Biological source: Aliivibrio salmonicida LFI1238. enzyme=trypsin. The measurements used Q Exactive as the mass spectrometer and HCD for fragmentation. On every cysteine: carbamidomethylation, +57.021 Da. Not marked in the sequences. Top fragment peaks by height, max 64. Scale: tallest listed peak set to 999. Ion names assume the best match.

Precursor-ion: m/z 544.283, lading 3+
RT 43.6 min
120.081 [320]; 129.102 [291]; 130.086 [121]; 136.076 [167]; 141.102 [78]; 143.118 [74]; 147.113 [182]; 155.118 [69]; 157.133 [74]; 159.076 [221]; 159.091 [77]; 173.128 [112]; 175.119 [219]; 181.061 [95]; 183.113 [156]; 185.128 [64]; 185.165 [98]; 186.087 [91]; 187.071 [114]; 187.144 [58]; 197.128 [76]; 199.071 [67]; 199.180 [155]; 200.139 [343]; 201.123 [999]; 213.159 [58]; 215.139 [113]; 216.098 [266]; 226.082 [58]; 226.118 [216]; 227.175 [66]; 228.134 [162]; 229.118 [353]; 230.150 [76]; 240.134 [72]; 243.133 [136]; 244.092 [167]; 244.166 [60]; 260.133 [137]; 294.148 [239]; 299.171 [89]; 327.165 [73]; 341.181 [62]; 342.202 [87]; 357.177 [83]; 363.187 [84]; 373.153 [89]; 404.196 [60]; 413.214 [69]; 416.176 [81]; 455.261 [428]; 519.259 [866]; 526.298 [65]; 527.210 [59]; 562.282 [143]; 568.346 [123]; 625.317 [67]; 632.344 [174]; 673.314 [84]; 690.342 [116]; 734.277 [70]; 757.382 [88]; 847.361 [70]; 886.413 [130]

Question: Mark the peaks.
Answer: 147.113 is y1 +K | 294.148 is y2 +M(ox) | 519.259 is y4 +PQ | 260.133 is y4++ | 632.344 is y5 +I | 229.118 is b2 +DI | 342.202 is b3 +I | 886.413 is b8 | 129.102 is y1-H2O | 130.086 is y1-NH3 | 230.150 is y2-CH4SO | 404.196 is y3-H2O | 455.261 is y4-CH4SO | 228.134 is y4-CH4SO++ | 568.346 is y5-CH4SO | 625.317 is b6-H2O | 201.123 is a2 | 357.177 is internal NEI | 373.153 is internal PQM(ox) | 416.176 is internal ETAN

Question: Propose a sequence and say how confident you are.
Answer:
#1 DIIETANEIIPQM(ox)K, near certain, 99%

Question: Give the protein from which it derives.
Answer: 2',3'-cyclic-nucleotide 2'-phosphodiesterase/3'-nucleotidase (cpdB, B6ELP1), residues 213 to 226.

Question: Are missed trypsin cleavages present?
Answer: The peptide contains none.